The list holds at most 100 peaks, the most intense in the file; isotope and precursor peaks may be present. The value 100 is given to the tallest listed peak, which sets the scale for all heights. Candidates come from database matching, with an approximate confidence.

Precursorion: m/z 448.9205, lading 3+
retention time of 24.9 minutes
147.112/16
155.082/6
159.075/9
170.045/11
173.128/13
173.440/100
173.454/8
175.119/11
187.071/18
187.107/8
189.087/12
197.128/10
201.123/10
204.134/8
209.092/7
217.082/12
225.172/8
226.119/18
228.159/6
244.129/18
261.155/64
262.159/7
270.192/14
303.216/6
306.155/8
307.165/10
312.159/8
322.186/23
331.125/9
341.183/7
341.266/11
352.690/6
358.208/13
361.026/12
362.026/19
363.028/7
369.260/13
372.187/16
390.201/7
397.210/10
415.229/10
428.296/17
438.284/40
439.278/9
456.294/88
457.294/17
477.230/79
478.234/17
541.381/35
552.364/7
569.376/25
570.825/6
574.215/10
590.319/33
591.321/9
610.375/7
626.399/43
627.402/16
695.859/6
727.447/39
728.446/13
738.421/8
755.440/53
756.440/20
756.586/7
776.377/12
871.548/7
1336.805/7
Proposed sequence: RLVSLGEISENK (firm)
Modifications: none
Molecular formula: C57H101N17O20
Error: -0.9 ppm
Bond coverage: 10 of 11
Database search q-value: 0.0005
From protein: Heat shock protein 90 (Heat shock protein HtpG)(High temperature protein G) (htpG, Q18D10)
Location: 47-58
Measured neutral mass: 1343.740 Da
Fragment matches: 147.112 = y1; 261.155 = y2; 390.201 = y3; 477.230 = y4; 590.319 = y5; 776.377 = y7; 270.192 = b2; 369.260 = b3; 456.294 = b4; 569.376 = b5; 626.399 = b6; 755.440 = b7; 244.129 = y2-NH3; 372.187 = y3-H2O; 438.284 = b4-H2O; 738.421 = b7-NH3; 341.266 = a3; 428.296 = a4; 541.381 = a5; 727.447 = a7; 159.075 = int(GE-CO); 173.128 = int(SL-CO); 187.071 = int(GE); 187.107 = int(VS); 189.087 = int(SE-CO); 201.123 = int(SL); 217.082 = int(SE); 331.125 = int(SEN); 262.159 = y2 isotope; 457.294 = b4 isotope; 478.234 = y4 isotope; 591.321 = y5 isotope; 627.402 = b6 isotope; 728.446 = a7 isotope; 756.440 = b7 isotope

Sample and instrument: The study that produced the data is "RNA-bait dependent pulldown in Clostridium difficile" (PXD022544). The biological source of the sample is Clostridioides difficile 630. The sample: strain: 630; material: cell lysate; extract: RNA-bait pull-down eluate (streptavidin beads). Protease used: trypsin. Instrument used: Orbitrap Fusion. Fragmentation used: HCD.